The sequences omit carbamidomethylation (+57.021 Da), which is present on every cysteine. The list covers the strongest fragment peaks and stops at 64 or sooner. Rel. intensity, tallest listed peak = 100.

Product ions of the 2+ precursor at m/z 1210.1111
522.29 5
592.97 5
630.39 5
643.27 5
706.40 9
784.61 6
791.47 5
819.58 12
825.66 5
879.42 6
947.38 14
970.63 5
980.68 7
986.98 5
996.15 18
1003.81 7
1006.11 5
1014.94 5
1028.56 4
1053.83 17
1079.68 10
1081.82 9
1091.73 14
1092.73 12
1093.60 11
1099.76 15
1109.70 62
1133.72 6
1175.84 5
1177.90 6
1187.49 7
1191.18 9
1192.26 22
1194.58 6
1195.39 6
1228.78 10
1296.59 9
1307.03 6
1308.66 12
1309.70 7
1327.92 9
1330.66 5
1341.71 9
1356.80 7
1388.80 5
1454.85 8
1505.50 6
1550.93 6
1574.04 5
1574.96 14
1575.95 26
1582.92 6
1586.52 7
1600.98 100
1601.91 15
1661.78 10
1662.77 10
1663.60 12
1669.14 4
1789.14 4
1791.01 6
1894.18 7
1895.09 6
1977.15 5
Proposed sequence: IAEDYNIPFKEETFTVDFLK (confident)
Modifications: none; Elemental formula: C114H167N23O35; Calculated monoisotopic mass: 2418.1995 Da; Share of listed intensity explained: 34%; Cleavages seen: 10 of 19; Organism: Staphylococcus aureus
Peak assignments:
* 522.29 = y(4)
* 706.40 = b(6)
* 791.47 = a(7)
* 819.58 = b(7)
* 970.63 = y(8)
* 996.15 = y(16)++
* 1053.83 = y(17)++
* 1099.76 = y(9)
* 1228.78 = y(10)
* 1356.80 = y(11)
* 1550.93 = b(13)
* 1582.92 = y(13)-H2O
* 1600.98 = y(13)
* 1601.91 = y(13) isotope

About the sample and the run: The sample was obtained from Staphylococcus aureus subsp. aureus str. Newman. Recorded for this sample: strain: Newman; material: cells; medium: chemically defined medium without methionine; treatment: methionine addition after methionine deprivation; dose: 10 mM methionine. Digestion protease: trypsin. Fragment tolerance: 0.5 m/z.